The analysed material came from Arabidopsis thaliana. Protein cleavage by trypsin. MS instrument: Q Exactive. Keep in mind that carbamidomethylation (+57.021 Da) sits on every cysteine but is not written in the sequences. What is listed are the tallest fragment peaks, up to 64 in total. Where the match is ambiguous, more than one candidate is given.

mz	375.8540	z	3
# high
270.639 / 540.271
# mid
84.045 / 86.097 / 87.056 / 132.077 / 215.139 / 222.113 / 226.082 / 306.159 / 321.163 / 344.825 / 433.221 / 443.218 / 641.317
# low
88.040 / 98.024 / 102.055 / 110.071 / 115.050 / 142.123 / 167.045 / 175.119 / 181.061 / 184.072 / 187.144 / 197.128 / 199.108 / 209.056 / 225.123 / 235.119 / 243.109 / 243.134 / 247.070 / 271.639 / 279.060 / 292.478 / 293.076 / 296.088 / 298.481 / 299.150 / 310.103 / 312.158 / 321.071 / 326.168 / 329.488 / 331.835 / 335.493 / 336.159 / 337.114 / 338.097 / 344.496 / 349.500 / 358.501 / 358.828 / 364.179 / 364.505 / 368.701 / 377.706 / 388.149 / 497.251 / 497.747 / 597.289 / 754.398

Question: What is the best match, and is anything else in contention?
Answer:
* NQEITPHMR	99%

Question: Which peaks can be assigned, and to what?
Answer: 84.045 immonium E-H2O | 86.097 immonium L/I | 87.056 a1 | 102.055 immonium E | 110.071 immonium H | 175.119 y1 | 187.144 internal IT-CO | 197.128 internal IT-H2O | 199.108 internal TP | 215.139 internal IT | 222.113 y3++ | 225.123 internal EI-H2O | 226.082 b2-NH3 | 235.119 internal PH | 243.109 b2 | 243.134 internal EI | 270.639 y4++ | 306.159 y2 | 312.158 y5-H2O++ | 321.163 y5++ | 368.701 y6-H2O++ | 377.706 y6++ | 433.221 y7-H2O++ | 443.218 y3 | 497.251 y8-H2O++ | 497.747 y8-NH3++ | 540.271 y4 | 641.317 y5 | 754.398 y6

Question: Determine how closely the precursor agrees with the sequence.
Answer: Calc. m/z 375.8538, error +0.4 ppm.

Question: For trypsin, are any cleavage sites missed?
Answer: None were missed.

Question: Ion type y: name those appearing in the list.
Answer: y1, y2, y3, y4, y5 and y6.

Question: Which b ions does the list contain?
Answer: b2.